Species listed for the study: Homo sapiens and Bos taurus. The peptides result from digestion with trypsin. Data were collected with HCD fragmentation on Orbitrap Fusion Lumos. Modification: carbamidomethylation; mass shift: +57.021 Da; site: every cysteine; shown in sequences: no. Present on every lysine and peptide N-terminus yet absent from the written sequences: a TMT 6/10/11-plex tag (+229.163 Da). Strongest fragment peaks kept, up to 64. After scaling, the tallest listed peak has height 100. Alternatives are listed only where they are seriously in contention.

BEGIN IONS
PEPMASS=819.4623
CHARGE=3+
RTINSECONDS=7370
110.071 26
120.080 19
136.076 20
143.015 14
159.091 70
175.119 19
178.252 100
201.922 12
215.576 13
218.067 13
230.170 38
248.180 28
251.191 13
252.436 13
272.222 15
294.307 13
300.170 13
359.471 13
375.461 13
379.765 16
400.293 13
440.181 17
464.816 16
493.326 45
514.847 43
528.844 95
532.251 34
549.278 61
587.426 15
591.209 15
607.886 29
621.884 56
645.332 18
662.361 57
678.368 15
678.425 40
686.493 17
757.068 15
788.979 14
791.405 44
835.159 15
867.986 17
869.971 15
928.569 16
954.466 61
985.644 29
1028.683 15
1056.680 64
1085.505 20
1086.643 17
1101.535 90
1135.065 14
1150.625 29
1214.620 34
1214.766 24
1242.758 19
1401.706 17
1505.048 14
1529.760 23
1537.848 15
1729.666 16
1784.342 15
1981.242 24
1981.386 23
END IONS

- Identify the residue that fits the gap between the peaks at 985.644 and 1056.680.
  Gap of 71.036 observed, consistent with residue mass 71.037 for alanine (A).

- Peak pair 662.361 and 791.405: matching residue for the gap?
  Difference 129.044, in line with glutamate (E) (residue mass 129.043).

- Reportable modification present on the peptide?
  None.

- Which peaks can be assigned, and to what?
  175.119 -> y1+, 549.278 -> y4+, 662.361 -> y5+, 791.405 -> y6+, 954.466 -> y7+, 1101.535 -> y8+, 1214.620 -> y9+, 587.426 -> b1+, 686.493 -> b2+, 400.293 -> b3++, 464.816 -> b4++, 985.644 -> b5+, 493.326 -> b5++, 1056.680 -> b6+, 528.844 -> b6++, 1242.758 -> b7+, 621.884 -> b7++, 678.425 -> b8++, 532.251 -> y4-NH3+, 645.332 -> y5-NH3+, 1028.683 -> a6+, 1214.766 -> a7+, 300.170 -> int WI, 440.181 -> int FYE, 120.080 -> immonium F, 136.076 -> immonium Y, 159.091 -> immonium W, 230.170 -> intact tag

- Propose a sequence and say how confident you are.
  KVLEGAWIFYELPNYR, probability 99%

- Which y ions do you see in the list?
  y1, y4, y5, y6, y7, y8 and y9.